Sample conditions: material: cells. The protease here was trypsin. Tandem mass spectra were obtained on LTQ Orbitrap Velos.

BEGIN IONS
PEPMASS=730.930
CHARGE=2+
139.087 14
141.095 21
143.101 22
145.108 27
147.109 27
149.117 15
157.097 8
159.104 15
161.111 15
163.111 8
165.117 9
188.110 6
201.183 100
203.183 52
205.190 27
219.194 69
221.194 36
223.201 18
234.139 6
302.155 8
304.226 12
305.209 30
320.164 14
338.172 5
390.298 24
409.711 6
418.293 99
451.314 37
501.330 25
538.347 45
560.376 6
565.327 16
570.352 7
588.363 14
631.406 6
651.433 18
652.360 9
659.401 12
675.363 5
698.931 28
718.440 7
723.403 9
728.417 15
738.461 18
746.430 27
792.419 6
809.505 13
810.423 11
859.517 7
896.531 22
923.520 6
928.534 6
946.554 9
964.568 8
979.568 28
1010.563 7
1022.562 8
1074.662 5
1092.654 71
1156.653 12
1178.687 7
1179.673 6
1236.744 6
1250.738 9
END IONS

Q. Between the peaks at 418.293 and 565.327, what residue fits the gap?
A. They sit 147.034 apart, and that matches methionine (M) with oxidation (residue mass 147.035).

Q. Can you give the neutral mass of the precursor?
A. The neutral mass is 1459.845 Da, from (m/z − 1.00728) × 2.

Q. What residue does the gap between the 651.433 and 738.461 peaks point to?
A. The spacing comes out at 87.028. That corresponds to serine (S), residue mass 87.032.

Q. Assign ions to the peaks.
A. 451.31: y1+ +K(itraq8), 538.35: y2+ +S, 651.43: y3+ +L, 738.46: y4+ +S, 809.51: y5+ +A, 896.53: y6+ +S, 418.29: b1+ +(itraq8)-L, 565.33: b2+ +M(ox), 652.36: b3+ +S, 723.40: b4+ +A, 810.42: b5+ +S, 923.52: b6+ +L, 1010.56: b7+ +S, 979.57: y7-CH4SO+, 501.33: b2-CH4SO+, 588.36: b3-CH4SO+, 659.40: b4-CH4SO+, 746.43: b5-CH4SO+, 792.42: b5-H2O+, 859.52: b6-CH4SO+, 390.30: a1+, 698.93: parent-CH4SO++, 305.21: tag ion

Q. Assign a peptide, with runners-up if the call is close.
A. (itraq8)-LM(ox)SASLSK(itraq8) (99%)

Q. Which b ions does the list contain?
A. b1, b2, b3, b4, b5, b6 and b7.

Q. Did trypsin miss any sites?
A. Zero.

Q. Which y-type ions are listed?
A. y1, y2, y3, y4, y5 and y6.